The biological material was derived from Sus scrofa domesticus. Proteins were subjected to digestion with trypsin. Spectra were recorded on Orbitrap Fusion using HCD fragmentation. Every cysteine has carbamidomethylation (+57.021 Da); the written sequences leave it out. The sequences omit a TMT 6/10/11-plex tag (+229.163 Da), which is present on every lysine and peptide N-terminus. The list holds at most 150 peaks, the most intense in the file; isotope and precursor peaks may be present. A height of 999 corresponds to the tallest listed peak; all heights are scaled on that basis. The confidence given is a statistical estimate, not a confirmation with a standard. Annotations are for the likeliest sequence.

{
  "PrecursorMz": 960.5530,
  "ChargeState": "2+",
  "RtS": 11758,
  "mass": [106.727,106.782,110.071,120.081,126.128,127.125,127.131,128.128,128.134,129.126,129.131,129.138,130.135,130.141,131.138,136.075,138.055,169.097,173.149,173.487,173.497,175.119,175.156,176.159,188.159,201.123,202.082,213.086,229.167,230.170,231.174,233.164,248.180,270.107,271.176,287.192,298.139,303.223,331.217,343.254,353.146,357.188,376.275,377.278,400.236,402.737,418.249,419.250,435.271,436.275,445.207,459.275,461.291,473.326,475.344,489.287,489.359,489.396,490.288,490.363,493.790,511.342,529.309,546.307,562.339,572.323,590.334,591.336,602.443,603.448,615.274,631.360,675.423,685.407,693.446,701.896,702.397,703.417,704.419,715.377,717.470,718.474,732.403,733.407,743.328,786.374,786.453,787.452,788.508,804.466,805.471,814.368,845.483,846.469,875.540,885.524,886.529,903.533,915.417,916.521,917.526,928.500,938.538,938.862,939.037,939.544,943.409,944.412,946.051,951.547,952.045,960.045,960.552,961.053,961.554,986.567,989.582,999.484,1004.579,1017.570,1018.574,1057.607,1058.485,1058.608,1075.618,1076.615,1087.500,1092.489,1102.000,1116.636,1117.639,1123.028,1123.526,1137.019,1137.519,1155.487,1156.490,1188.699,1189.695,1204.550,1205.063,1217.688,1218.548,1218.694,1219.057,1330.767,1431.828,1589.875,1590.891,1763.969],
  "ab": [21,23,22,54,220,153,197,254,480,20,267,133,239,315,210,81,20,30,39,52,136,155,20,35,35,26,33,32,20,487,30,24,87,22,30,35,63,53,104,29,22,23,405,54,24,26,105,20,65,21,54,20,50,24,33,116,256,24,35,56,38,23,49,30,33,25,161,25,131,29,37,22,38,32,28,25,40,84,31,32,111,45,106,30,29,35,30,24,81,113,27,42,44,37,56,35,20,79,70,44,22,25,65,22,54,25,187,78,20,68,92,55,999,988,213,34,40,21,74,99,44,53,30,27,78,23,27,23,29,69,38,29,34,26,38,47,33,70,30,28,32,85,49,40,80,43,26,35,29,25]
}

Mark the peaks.
175.119 -> y1 +R, 435.271 -> y3 +FI, 732.403 -> y6 +PAE, 845.483 -> y7 +L, 916.521 -> y8 +A, 1017.570 -> y9 +T, 1116.636 -> y10 +V, 1217.688 -> y11 +T, 1330.767 -> y12 +L, 1431.828 -> y13 +T, 1589.875 -> y15 +SA, 331.217 -> b1 +T, 418.249 -> b2 +S, 489.287 -> b3 +A, 590.334 -> b4 +T, 703.417 -> b5 +L, 804.466 -> b6 +T, 903.533 -> b7 +V, 1004.579 -> b8 +T, 1075.618 -> b9 +A, 1188.699 -> b10 +L, 271.176 -> y2-NH3, 546.307 -> y4-H2O, 715.377 -> y6-NH3, 400.236 -> b2-H2O, 572.323 -> b4-H2O, 685.407 -> b5-H2O, 786.453 -> b6-H2O, 885.524 -> b7-H2O, 986.567 -> b8-H2O, 1057.607 -> b9-H2O, 303.223 -> a1, 461.291 -> a3, 562.339 -> a4, 675.423 -> a5, 875.540 -> a7, 951.547 -> parent-H2O++, 952.045 -> parent-NH3++, 960.552 -> parent++, 298.139 -> internal-PAE, 445.207 -> internal-PAEF, 120.081 -> F immonium, 230.170 -> intact tag, 126.128 -> reporter, 127.125 -> reporter, 127.131 -> reporter, 128.128 -> reporter, 128.134 -> reporter, 129.126 -> reporter, 129.131 -> reporter, 129.138 -> reporter, 130.135 -> reporter, 130.141 -> reporter, 131.138 -> reporter, 231.174 -> intact tag 13C, 419.250 -> b2 13C, 436.275 -> y3 13C, 490.288 -> b3 13C, 591.336 -> b4 13C, 704.419 -> b5 13C, 733.407 -> y6 13C, 787.452 -> b6-H2O 13C, 805.471 -> b6 13C, 886.529 -> b7-H2O 13C, 917.526 -> y8 13C, 961.053 -> parent++ 13C, 961.554 -> parent++ 13C2, 1018.574 -> y9 13C, 1058.608 -> b9-H2O 13C, 1076.615 -> b9 13C, 1117.639 -> y10 13C, 1189.695 -> b10 13C, 1218.694 -> y11 13C, 1590.891 -> y15 13C

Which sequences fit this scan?
TSATLTVTALPAEFIR (confidence 99%)

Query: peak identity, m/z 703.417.
m/z 703.417 is labelled b5, which refers to the first 5 residues (TSATL), charge 1+.

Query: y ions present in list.
y1, y3, y6, y7, y8, y9, y10, y11, y12, y13 and y15.

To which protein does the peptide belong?
non-specific serine/threonine protein kinase (A0A8D1NFF7), residues 3678 to 3693 (shared; other genes: 7).

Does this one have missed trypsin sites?
Zero missed sites.